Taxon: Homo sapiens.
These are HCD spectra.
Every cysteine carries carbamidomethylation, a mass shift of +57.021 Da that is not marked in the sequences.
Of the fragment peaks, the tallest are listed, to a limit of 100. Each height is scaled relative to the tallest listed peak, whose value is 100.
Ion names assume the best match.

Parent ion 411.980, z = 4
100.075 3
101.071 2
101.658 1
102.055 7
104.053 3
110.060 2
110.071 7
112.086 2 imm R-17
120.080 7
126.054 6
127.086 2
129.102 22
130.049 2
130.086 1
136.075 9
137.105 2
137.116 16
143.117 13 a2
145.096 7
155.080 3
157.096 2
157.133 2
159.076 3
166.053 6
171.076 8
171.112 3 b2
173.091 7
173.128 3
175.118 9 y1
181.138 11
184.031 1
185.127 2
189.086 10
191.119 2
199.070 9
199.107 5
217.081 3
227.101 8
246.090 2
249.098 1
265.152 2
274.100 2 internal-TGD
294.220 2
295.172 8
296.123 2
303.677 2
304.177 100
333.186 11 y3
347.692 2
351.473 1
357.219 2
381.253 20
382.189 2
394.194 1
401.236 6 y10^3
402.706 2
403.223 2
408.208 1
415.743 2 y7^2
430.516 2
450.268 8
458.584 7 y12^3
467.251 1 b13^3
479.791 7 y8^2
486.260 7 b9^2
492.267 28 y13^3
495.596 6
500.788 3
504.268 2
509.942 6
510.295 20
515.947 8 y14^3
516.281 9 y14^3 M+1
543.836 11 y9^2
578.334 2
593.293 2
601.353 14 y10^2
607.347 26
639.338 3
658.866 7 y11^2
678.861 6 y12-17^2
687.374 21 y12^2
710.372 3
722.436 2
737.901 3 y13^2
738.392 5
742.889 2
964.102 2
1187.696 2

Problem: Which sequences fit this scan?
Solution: VATGDDKKRIIDSAR, confident, 99%